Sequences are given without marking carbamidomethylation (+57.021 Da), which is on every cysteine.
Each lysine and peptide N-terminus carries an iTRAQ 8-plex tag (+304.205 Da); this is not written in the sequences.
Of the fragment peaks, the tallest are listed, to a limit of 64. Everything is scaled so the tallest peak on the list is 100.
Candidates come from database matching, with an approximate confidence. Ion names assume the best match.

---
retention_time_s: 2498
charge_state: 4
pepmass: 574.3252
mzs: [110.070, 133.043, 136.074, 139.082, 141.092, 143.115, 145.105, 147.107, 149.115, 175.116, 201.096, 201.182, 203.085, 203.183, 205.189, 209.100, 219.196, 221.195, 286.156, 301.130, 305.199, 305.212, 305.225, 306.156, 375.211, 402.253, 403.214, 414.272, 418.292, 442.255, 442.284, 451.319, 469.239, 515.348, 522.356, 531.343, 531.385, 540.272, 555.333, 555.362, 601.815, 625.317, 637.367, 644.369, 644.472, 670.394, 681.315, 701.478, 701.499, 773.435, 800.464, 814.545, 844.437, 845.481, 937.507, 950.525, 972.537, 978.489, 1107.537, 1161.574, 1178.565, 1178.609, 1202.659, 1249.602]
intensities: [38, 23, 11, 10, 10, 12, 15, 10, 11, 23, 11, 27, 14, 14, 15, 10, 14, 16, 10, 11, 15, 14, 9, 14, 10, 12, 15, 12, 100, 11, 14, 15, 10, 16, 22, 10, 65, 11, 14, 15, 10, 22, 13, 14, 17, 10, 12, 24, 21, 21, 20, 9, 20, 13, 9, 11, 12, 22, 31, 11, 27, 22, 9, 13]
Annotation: y1 +K (451.319); y2 +A (522.356); y5 +HYD (937.507); y8 +PPA (1202.659); y8^2+ (601.815); b1 +L (418.292); b2 +I (531.385); b3 +L (644.472); b4 +G (701.478); PAH internal (306.156); immonium H (110.070); immonium Y (136.074); whole tag (305.212)
Plausible peptides:
1. LILGLM[Oxidation]MPPAHYDAK (50%)
2. LILGLMM[Oxidation]PPAHYDAK (45%)
The doubt is over which residue is modified.
Source protein: Annexin (ANXA6, A0ABI7Y8N5); Residues: 495-509; Observed mass: 2293.272 Da

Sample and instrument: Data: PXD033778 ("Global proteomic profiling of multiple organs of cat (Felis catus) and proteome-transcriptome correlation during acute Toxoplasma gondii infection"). The sample derives from Felis catus. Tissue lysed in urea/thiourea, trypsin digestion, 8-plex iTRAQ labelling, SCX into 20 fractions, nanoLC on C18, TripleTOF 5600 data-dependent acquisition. Conditions of this sample: time: 7 days post-infection. Enzymatic digestion was performed using trypsin. MS instrument: TripleTOF 5600.